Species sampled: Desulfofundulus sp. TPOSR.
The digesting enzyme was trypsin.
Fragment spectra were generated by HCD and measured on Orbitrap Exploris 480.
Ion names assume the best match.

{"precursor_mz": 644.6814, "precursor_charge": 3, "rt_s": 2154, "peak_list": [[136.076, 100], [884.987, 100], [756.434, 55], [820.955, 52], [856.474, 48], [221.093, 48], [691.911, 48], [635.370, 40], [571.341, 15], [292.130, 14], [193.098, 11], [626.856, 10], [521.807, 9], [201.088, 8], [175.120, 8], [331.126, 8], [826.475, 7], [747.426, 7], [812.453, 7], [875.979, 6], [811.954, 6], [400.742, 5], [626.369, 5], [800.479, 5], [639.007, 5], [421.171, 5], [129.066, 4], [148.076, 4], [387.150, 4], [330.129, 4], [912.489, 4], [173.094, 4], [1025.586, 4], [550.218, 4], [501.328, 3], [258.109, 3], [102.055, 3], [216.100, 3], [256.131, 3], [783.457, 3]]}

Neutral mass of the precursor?
The calculation (m/z − 1.00728) × 3 returns 1931.022 Da.

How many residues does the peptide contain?
Length: 17 residues.

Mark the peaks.
imm E (102.055), internal GA (129.066), imm Y (136.076), internal AE-28 (173.094), y1 (175.120), a2 (193.098), internal AE (201.088), b2 (221.093), internal GAE (258.109), b3 (292.130), internal AEE (330.129), internal GAEE (387.150), y7^2+ (400.742), b4 (421.171), y4 (501.328), y9^2+ (521.807), b5 (550.218), y10^2+ (571.341), y11-18^2+ (626.369), y11-17^2+ (626.856), y11^2+ (635.370), precursor-17^3+ (639.007), y12^2+ (691.911), y13-18^2+ (747.426), y13^2+ (756.434), y7-17 (783.457), y7 (800.479), y14-18^2+ (811.954), y14-18^2+ 13C (812.453), y14^2+ (820.955), y15^2+ (856.474), y16-18^2+ (875.979), y16^2+ (884.987), y8-17 (912.489), y9-17 (1025.586)

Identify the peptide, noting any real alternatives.
YGAEEIQVLEGLEAVRR - 99%

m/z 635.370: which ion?
That's y11^2+ at m/z 635.370, in other words the last 11 residues (QVLEGLEAVRR), charge 2+.

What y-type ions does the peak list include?
y1, y4, y7, y9, y10, y11, y12, y13, y14, y15 and y16.